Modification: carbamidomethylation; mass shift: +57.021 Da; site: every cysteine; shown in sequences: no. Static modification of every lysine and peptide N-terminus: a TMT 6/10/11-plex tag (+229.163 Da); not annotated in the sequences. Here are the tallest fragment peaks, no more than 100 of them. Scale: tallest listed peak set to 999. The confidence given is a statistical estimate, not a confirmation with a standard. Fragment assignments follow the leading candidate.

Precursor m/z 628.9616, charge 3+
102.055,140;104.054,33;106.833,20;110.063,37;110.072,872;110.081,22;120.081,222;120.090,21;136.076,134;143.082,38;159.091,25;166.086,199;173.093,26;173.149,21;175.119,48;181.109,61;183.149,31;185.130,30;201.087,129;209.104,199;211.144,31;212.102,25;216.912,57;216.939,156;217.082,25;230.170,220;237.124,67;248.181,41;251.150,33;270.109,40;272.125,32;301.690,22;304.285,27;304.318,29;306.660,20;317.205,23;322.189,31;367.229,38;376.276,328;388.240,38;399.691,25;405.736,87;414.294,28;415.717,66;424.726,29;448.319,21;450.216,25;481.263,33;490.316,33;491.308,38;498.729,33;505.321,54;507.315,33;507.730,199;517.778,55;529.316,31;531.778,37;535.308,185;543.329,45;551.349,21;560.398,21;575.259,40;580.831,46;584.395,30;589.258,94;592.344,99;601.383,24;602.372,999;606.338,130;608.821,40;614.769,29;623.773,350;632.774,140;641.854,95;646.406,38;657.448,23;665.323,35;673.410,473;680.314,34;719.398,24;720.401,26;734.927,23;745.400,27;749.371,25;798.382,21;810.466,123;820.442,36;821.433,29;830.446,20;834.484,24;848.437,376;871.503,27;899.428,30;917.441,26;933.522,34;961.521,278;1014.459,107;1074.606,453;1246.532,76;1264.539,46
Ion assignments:
166.086,y1 +F
237.124,y2 +A
367.229,b1 +H
306.660,b3^2 +MN
798.382,b5 +AD
399.691,b5^2
899.428,b6 +T
450.216,b6^2
1014.459,b7 +D
507.730,b7^2
589.258,b8^2 +Y
1264.539,b9 +S
632.774,b9^2
498.729,b7-18^2
1246.532,b9-18
623.773,b9-18^2
680.314,b10-18^2
272.125,internal-AEA
102.055,immonium E
104.054,immonium M
110.072,immonium H
120.081,immonium F
136.076,immonium Y
230.170,cleaved tag
Assignment: HMNADTDYSIAEAAF, probability 0.99
Modified residues: only the fixed ones
Calculated monoisotopic mass: 1883.8563 Da
Mass error: +3.6 ppm
Share of listed intensity explained: 34%
Bond coverage: 9 of 14
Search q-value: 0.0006
From protein: Maltose/maltodextrin-binding periplasmic protein (malE, P0AEX9)
Location: 229-243
Precursor neutral mass: 1883.863 Da
Specificity: one end was not made by the enzyme

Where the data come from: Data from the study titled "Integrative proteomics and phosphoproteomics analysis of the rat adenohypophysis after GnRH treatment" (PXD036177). Material from Rattus norvegicus was analysed. Sample conditions: material: adenohypophysis; multiplexed conditions: negative control and GnRH (gonadorelin) treated. Protease: trypsin. Instrument used: Q Exactive HF. Fragmentation used: HCD.